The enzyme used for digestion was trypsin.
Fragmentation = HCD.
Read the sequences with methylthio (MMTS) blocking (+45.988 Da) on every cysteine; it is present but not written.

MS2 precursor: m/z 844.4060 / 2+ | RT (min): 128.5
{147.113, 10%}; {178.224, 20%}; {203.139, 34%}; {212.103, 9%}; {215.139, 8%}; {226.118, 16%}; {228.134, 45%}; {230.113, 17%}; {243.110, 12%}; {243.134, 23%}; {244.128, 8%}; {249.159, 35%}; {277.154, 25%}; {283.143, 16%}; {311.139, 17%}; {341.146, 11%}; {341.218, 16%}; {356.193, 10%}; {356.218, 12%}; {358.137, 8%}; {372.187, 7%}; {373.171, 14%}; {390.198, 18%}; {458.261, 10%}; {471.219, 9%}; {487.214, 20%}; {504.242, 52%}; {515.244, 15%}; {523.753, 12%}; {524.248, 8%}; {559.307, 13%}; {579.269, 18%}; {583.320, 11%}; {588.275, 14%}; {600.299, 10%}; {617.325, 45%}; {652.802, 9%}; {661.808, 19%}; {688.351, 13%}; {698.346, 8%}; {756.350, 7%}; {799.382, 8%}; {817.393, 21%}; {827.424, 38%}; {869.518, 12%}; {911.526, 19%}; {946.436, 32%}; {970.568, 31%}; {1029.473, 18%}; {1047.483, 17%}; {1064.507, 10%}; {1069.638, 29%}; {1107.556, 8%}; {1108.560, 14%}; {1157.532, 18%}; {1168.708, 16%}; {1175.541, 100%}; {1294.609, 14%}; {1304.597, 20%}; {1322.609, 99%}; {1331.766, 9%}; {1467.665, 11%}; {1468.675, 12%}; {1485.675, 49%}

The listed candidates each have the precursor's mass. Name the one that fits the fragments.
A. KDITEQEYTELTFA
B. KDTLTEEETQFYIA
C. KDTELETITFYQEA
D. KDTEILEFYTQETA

Candidate B, KDTLTEEETQFYIA.

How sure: 99%
Explained peaks:
ion	m/z
b10	1175.541
b11	1322.609
b12	1485.675
internal-YI-CO	249.159
y2	203.139
b8	946.436
internal-YI	277.154
b7	817.393
b11-H2O	1304.597
b11++	661.808
b9-H2O	1029.473
b10-H2O++	579.269
b10-H2O	1157.532
internal-TQ	230.113
b9	1047.483
internal-FY	311.139
b2-H2O	226.118
internal-FY-CO	283.143
b9-H2O++	515.244
b10++	588.275
a11	1294.609
b5	559.307
b6	688.351
b12-H2O 13C	1468.675
b12-H2O	1467.665
b4	458.261
internal-TQ-H2O	212.103
b11-H2O++	652.802
b2	244.128
b9++	524.248
b7-H2O	799.382
internal-TL	215.139